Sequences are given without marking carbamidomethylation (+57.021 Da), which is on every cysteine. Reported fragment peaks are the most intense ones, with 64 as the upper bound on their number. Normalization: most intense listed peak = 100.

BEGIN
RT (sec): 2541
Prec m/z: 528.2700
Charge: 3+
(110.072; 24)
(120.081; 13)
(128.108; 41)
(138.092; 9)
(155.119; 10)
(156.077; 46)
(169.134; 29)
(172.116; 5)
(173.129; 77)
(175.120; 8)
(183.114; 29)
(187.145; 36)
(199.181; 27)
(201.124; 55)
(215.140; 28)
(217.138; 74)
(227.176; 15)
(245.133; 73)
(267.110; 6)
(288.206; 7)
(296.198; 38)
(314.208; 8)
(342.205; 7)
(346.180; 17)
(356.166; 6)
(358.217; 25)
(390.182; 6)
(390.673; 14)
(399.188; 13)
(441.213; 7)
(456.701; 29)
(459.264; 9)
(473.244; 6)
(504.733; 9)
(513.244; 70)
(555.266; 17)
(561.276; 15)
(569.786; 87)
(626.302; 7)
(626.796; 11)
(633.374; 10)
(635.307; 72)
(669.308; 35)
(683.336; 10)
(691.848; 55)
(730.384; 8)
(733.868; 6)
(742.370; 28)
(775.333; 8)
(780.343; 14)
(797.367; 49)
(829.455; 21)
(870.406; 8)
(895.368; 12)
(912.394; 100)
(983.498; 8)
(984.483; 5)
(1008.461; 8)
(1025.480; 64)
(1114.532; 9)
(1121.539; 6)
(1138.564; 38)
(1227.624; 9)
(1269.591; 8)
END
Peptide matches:
#1 VTLMLLDQNNREH (prob. 99%)
Modified residues: none | Formula: C66H111N21O22S | Theoretical neutral mass: 1581.7933 Da | Mass error: -3.3 ppm | Explained intensity: 85% | Bonds covered: 10 of 12 | Measured neutral mass: 1581.788 Da
Peak labels: 110.072 (immonium H), 156.077 (y1), 173.129 (a2), 183.114 (b2-18), 187.145 (int. TL-28), 199.181 (int. LL-28), 201.124 (b2), 215.140 (int. TL), 217.138 (int. LM-28), 227.176 (int. LL), 245.133 (int. LM), 267.110 (y2-18), 296.198 (b3-18), 314.208 (b3), 342.205 (int. LLD), 346.180 (int. TLM), 358.217 (int. LML), 390.182 (y6-18^2), 390.673 (y6-17^2), 399.188 (y6^2), 456.701 (y7^2), 459.264 (int. TLML), 473.244 (int. MLLD), 504.733 (y8-17^2), 513.244 (y8^2), 555.266 (y4), 561.276 (y9-17^2), 569.786 (y9^2), 626.302 (y10-18^2), 626.796 (y10-17^2), 635.307 (y10^2), 669.308 (y5), 683.336 (y11-17^2), 691.848 (y11^2), 742.370 (y12^2), 780.343 (y6-17), 797.367 (y6), 895.368 (y7-17), 912.394 (y7), 1008.461 (y8-17), 1025.480 (y8), 1121.539 (y9-17), 1138.564 (y9)

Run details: This sample is of Homo sapiens origin. Fragmentation = HCD.